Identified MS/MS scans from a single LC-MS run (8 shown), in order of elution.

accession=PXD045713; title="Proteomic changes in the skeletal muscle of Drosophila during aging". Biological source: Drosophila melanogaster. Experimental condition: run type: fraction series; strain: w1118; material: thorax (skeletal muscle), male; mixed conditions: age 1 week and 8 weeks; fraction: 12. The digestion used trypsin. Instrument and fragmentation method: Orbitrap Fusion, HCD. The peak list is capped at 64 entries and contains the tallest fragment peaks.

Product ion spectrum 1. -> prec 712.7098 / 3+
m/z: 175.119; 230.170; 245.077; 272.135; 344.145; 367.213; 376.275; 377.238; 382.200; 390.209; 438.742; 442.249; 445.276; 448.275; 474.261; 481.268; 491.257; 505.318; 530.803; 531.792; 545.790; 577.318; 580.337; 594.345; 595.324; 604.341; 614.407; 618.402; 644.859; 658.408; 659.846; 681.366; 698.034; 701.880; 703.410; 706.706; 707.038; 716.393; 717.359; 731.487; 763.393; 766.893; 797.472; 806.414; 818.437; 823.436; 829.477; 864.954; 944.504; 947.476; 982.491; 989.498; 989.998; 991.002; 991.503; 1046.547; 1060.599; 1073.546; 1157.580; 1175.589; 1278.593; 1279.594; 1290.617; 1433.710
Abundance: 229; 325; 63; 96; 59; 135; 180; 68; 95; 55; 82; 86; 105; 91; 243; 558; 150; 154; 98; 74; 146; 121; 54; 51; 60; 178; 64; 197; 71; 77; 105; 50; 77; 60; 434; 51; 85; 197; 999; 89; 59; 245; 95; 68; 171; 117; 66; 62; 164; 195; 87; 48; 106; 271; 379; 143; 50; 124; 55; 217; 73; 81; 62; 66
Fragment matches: 175.119 = y1 +R, 390.209 = y3 +TN, 491.257 = y4 +T, 604.341 = y5 +L, 703.410 = y6 +V, 818.437 = y7 +D, 947.476 = y8 +E, 1046.547 = y9 +V, 1175.589 = y10 +E, 1290.617 = y11 +D, 377.238 = b1 +(+229.16)-F, 448.275 = b2 +A, 577.318 = b3 +E, 367.213 = b4++ +R, 481.268 = b6++ +LD, 545.790 = b7++ +E, 595.324 = b8++ +V, 659.846 = b9++ +E, 1433.710 = b10 +D, 717.359 = b10++, 766.893 = b11++ +V, 823.436 = b12++ +L, 272.135 = y2-NH3, 1157.580 = y10-H2O, 716.393 = b4-NH3, 829.477 = b5-NH3, 944.504 = b6-NH3, 1073.546 = b7-NH3, 864.954 = b13-H2O++, 706.706 = precursor-H2O+++, 707.038 = precursor-NH3+++, 245.077 = internal-DE, 344.145 = internal-DEV, 230.170 = cleaved tag
Best match: (+229.16)-FAERLDEVEDVLTTNR - confident
Calculated monoisotopic mass: 2135.1062 Da; Mass error: +0.7 ppm; Backbone bonds with an ion: 14 of 15; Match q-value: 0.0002; Neutral mass: 2135.108 Da

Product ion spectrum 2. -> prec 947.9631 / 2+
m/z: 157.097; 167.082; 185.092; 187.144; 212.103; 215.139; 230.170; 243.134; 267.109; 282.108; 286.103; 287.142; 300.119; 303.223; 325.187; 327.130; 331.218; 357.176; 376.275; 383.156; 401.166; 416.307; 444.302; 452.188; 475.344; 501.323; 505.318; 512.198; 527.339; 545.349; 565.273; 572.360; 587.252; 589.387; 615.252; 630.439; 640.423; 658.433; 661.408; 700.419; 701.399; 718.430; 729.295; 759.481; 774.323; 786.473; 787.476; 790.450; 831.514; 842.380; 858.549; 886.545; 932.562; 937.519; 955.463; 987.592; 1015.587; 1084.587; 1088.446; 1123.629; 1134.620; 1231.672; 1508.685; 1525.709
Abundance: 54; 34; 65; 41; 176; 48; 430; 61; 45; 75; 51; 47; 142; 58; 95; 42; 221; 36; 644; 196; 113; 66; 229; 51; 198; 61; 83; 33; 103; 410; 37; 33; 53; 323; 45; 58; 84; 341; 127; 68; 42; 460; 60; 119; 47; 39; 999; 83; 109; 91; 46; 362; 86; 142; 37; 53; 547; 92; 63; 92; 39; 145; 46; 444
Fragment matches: 376.275 = y1 +K(+229.16), 505.318 = y2 +E, 661.408 = y4 +GV, 790.450 = y5 +E, 937.519 = y6 +F, 1084.587 = y7 +F, 287.142 = b2 +(+42.01)-ML, 587.252 = b5 +ENG, 1088.446 = b9-NH3, 230.170 = cleaved tag
Best match: (+42.01)-MLENGSHFFEGVEK(+229.16) - probable
Calculated monoisotopic mass: 1893.9134 Da; Mass error: -0.9 ppm; Backbone bonds with an ion: 8 of 13; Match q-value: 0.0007; Neutral mass: 1893.912 Da

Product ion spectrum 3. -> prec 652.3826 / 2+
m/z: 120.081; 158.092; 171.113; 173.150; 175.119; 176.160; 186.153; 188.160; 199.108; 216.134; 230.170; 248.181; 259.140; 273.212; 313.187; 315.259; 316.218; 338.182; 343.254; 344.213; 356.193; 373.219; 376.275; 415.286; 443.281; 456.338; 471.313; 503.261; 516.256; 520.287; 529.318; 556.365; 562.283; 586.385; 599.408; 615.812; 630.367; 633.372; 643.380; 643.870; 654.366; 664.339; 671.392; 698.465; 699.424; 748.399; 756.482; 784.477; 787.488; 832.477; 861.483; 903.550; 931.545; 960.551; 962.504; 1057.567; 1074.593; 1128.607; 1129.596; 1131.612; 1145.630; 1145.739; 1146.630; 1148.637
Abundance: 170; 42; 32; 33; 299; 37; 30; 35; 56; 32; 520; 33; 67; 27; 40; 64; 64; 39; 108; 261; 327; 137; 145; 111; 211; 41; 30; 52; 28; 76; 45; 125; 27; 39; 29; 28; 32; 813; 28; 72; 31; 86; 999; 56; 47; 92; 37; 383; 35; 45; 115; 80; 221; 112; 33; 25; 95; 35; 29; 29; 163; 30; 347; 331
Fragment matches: 175.119 = y1 +R, 373.219 = y3 +PT, 520.287 = y4 +F, 633.372 = y5 +L, 748.399 = y6 +D, 861.483 = y7 +L, 960.551 = y8 +V, 344.213 = b1 +(+229.16)-N, 443.281 = b2 +V, 556.365 = b3 +L, 671.392 = b4 +D, 784.477 = b5 +L, 931.545 = b6 +F, 158.092 = y1-NH3, 259.140 = y2-NH3, 356.193 = y3-NH3, 503.261 = y4-NH3, 654.366 = b4-NH3, 316.218 = a1, 415.286 = a2, 756.482 = a5, 903.550 = a6, 643.380 = precursor-H2O++, 643.870 = precursor-NH3++, 171.113 = internal-PT-CO, 199.108 = internal-PT, 120.081 = F immonium, 230.170 = cleaved tag
Best match: (+229.16)-NVLDLFPTR - confident
Calculated monoisotopic mass: 1302.7499 Da; Mass error: +0.6 ppm; Backbone bonds with an ion: 7 of 8; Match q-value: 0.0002; Neutral mass: 1302.751 Da

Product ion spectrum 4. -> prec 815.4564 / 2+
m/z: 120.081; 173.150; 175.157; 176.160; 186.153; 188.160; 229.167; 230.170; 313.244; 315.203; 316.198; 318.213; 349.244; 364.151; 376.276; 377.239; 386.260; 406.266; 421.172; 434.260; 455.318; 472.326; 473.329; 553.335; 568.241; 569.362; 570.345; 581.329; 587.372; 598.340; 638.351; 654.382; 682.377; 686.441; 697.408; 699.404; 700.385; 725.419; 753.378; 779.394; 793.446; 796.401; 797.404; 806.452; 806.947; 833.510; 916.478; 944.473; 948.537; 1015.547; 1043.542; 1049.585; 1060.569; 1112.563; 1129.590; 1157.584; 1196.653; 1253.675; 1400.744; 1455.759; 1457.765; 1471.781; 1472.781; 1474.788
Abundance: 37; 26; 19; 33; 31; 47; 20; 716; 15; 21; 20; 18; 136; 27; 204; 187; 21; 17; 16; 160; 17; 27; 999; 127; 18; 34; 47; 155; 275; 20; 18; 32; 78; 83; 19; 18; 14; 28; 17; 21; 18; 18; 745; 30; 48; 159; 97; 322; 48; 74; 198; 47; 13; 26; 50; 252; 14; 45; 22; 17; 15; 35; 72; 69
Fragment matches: 376.276 = y1 +K(+229.16), 473.329 = y2 +P, 587.372 = y3 +N, 686.441 = y4 +V, 833.510 = y5 +F, 948.537 = y6 +D, 1049.585 = y7 +T, 1196.653 = y8 +F, 1253.675 = y9 +G, 377.239 = b1 +(+229.16)-F, 434.260 = b2 +G, 581.329 = b3 +F, 682.377 = b4 +T, 797.404 = b5 +D, 944.473 = b6 +F, 1043.542 = b7 +V, 1157.584 = b8 +N, 455.318 = y2-H2O, 569.362 = y3-H2O, 570.345 = y3-NH3, 779.394 = b5-H2O, 349.244 = a1, 406.266 = a2, 553.335 = a3, 654.382 = a4, 916.478 = a6, 1015.547 = a7, 1129.590 = a8, 806.452 = precursor-H2O++, 806.947 = precursor-NH3++, 364.151 = internal-FTD, 421.172 = internal-GFTD, 120.081 = F immonium, 230.170 = cleaved tag
Best match: (+229.16)-FGFTDFVNPK(+229.16) - confident
Calculated monoisotopic mass: 1628.8968 Da; Mass error: +0.9 ppm; Backbone bonds with an ion: 9 of 9; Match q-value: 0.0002; Neutral mass: 1628.898 Da

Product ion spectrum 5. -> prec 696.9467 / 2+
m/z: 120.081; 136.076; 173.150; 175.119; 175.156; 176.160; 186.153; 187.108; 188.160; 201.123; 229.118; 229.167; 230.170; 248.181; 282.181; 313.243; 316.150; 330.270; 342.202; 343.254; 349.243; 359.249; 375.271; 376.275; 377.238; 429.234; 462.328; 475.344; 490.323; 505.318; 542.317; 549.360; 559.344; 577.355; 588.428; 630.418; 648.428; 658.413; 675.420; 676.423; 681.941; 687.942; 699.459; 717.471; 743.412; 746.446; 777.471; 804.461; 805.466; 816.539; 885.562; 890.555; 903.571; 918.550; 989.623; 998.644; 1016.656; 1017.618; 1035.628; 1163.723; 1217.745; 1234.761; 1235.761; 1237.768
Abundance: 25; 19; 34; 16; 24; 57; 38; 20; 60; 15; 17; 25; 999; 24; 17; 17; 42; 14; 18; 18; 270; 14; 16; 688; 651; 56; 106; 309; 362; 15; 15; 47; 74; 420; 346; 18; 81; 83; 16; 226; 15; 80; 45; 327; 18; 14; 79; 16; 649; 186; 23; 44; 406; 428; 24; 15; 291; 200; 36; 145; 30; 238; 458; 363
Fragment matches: 376.275 = y1 +K(+229.16), 475.344 = y2 +V, 588.428 = y3 +L, 717.471 = y4 +E, 816.539 = y5 +V, 903.571 = y6 +S, 1016.656 = y7 +L, 377.238 = b1 +(+229.16)-F, 490.323 = b2 +L, 577.355 = b3 +S, 676.423 = b4 +V, 805.466 = b5 +E, 918.550 = b6 +L, 1017.618 = b7 +V, 359.249 = y1-NH3, 699.459 = y4-H2O, 885.562 = y6-H2O, 998.644 = y7-H2O, 559.344 = b3-H2O, 658.413 = b4-H2O, 349.243 = a1, 462.328 = a2, 549.360 = a3, 648.428 = a4, 777.471 = a5, 890.555 = a6, 989.623 = a7, 687.942 = precursor-H2O++, 187.108 = internal-SV, 201.123 = internal-LS, 229.118 = internal-VE, 316.150 = internal-SVE, 342.202 = internal-VEL, 429.234 = internal-LSVE, 120.081 = F immonium, 230.170 = cleaved tag
Best match: (+229.16)-FLSVELVK(+229.16) - confident
Calculated monoisotopic mass: 1391.8794 Da; Mass error: -0.4 ppm; Backbone bonds with an ion: 7 of 7; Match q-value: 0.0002; Neutral mass: 1391.879 Da

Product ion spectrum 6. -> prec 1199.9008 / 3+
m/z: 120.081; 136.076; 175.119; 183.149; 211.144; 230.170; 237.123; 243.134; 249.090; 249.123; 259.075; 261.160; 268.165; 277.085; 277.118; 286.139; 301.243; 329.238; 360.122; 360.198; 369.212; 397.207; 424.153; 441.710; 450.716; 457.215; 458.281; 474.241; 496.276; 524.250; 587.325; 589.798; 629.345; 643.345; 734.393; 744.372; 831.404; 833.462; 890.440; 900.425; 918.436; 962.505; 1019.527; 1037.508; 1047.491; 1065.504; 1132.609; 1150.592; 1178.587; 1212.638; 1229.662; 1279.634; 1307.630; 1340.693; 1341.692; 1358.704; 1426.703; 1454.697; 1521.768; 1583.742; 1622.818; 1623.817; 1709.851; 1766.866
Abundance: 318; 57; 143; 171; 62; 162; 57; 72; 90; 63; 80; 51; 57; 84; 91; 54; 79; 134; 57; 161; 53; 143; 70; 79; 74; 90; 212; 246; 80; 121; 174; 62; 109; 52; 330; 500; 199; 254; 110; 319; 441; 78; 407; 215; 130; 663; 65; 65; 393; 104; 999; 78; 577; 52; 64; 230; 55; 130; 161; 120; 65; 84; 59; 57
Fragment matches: 175.119 = y1 +R, 360.198 = y3 +GQ, 474.241 = y4 +N, 587.325 = y5 +L, 734.393 = y6 +F, 833.462 = y7 +V, 962.505 = y8 +E, 1019.527 = y9 +G, 1132.609 = y10 +I, 1229.662 = y11 +P, 1358.704 = y12 +E, 1521.768 = y13 +Y, 1622.818 = y14 +T, 1709.851 = y15 +S, 1766.866 = y16 +G, 329.238 = b1 +(+229.16)-V, 458.281 = b2 +E, 629.345 = b4 +GN, 744.372 = b5 +D, 831.404 = b6 +S, 918.436 = b7 +S, 1065.504 = b8 +F, 1178.587 = b9 +L, 1307.630 = b10 +E, 1454.697 = b11 +F, 1583.742 = b12 +E, 457.215 = y4-NH3, 1212.638 = y11-NH3, 1340.693 = y12-H2O, 900.425 = b7-H2O, 1047.491 = b8-H2O, 301.243 = a1, 890.440 = a7, 1037.508 = a8, 1150.592 = a9, 1279.634 = a10, 1426.703 = a11, 183.149 = internal-PI-CO, 211.144 = internal-PI, 243.134 = internal-LE, 249.090 = internal-M(+15.99)T, 249.123 = internal-EF-CO, 259.075 = internal-EM(+15.99)-H2O, 261.160 = internal-FL, 268.165 = internal-PIG, 277.085 = internal-EM(+15.99), 277.118 = internal-EF, 286.139 = internal-GEV, 397.207 = internal-EPIG, 424.153 = internal-FEM(+15.99), 496.276 = internal-PIGEV, 643.345 = internal-PIGEVF, 120.081 = F immonium, 136.076 = Y immonium, 230.170 = cleaved tag, 1341.692 = y12-H2O M+1, 1623.817 = y14 M+1
Best match: (+229.16)-VEGNDSSFLEFEM(+15.99)TGSTYEPIGEVFLNGQR - confident
Calculated monoisotopic mass: 3596.6820 Da; Mass error: -0.4 ppm; Backbone bonds with an ion: 26 of 29; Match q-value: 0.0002; Neutral mass: 3596.681 Da

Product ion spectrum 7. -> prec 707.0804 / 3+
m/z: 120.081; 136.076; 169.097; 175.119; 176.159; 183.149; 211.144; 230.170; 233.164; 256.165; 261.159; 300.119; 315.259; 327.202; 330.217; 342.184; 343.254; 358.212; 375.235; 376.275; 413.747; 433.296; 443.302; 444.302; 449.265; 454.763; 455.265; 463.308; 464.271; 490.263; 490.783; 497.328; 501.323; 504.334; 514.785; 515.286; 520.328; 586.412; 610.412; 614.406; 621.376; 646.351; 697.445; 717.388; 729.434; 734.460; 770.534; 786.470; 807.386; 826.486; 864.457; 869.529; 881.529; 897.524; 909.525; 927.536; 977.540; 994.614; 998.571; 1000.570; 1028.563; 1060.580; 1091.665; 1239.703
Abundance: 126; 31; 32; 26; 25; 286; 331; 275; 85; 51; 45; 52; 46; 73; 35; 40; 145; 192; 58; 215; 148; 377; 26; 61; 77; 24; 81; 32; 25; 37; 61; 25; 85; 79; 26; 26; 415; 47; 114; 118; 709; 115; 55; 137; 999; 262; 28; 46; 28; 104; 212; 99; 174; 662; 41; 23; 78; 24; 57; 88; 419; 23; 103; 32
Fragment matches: 376.275 = y1 +K(+229.16), 433.296 = y2 +G, 520.328 = y3 +S, 621.376 = y4 +T, 734.460 = y5 +I, 881.529 = y6 +F, 994.614 = y7 +L, 1091.665 = y8 +P, 343.254 = b1 +(+229.16)-I, 444.302 = b2 +T, 501.323 = b3 +G, 614.406 = b4 +L, 729.434 = b5 +D, 826.486 = b6 +P, 897.524 = b7 +A, 1028.563 = b8 +M, 315.259 = a1, 586.412 = a4, 869.529 = a7, 1000.570 = a8, 169.097 = internal-PA, 183.149 = internal-PL-CO, 211.144 = internal-PL, 233.164 = internal-LF-CO, 261.159 = internal-LF, 342.184 = internal-MPL, 358.212 = internal-PLF, 120.081 = F immonium, 230.170 = cleaved tag
Best match: (+229.16)-ITGLDPAMPLFITSGK(+229.16) - confident
Calculated monoisotopic mass: 2118.2164 Da; Mass error: +1.4 ppm; Backbone bonds with an ion: 15 of 15; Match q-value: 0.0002; Neutral mass: 2118.219 Da
Probably co-isolated: (+229.16)-LPGISETAM(+15.99)IFAGVDVTR/3 at m/z 708.05, with 175.119 = y1, 375.235 = y3, 490.263 = y4, 497.328 = b3, 610.412 = b4, 646.351 = y6, 697.445 = b5, 717.388 = y7, 864.457 = y8, 927.536 = b7, 977.540 = y9, 998.571 = b8

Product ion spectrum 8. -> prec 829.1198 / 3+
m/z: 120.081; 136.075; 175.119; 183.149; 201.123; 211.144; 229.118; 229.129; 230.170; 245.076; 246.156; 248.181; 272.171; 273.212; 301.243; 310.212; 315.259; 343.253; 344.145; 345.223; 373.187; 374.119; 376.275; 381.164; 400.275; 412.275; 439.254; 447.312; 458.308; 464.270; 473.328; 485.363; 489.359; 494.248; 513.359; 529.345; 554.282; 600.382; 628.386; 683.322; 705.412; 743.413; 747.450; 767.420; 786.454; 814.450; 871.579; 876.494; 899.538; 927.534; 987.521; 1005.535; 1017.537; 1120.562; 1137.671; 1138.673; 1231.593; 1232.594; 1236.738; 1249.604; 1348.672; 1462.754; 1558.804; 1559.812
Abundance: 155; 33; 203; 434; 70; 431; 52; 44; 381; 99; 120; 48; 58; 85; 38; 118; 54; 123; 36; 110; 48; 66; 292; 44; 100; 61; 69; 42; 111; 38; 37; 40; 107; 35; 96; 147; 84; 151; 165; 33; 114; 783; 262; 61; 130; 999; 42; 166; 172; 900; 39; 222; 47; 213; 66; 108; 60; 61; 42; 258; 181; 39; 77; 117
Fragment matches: 175.119 = y1 +R, 246.156 = y2 +A, 345.223 = y3 +V, 458.308 = y4 +L, 529.345 = y5 +A, 600.382 = y6 +A, 747.450 = y7 +F, 876.494 = y8 +E, 1005.535 = y9 +E, 1120.562 = y10 +D, 1249.604 = y11 +E, 1348.672 = y12 +V, 1558.804 = y14 +PL, 343.253 = b1 +(+229.16)-L, 400.275 = b2 +G, 513.359 = b3 +I, 628.386 = b4 +D, 743.413 = b5 +D, 814.450 = b6 +A, 927.534 = b7 +L, 1137.671 = b9 +PL, 1236.738 = b10 +V, 229.129 = y2-NH3, 987.521 = y9-H2O, 1231.593 = y11-H2O, 315.259 = a1, 485.363 = a3, 786.454 = a6, 899.538 = a7, 183.149 = internal-LP-CO, 201.123 = internal-ID-CO, 211.144 = internal-LP, 229.118 = internal-ID, 245.076 = internal-ED, 310.212 = internal-PLV, 344.145 = internal-IDD, 374.119 = internal-EDE, 439.254 = internal-PLVE, 554.282 = internal-PLVED, 683.322 = internal-PLVEDE, 120.081 = F immonium, 230.170 = cleaved tag, 1232.594 = y11-H2O M+1, 1559.812 = y14 M+1
Best match: (+229.16)-LGIDDALPLVEDEEFAALVAR - confident
Calculated monoisotopic mass: 2484.3315 Da; Mass error: +2.5 ppm; Backbone bonds with an ion: 19 of 20; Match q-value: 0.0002; Neutral mass: 2484.338 Da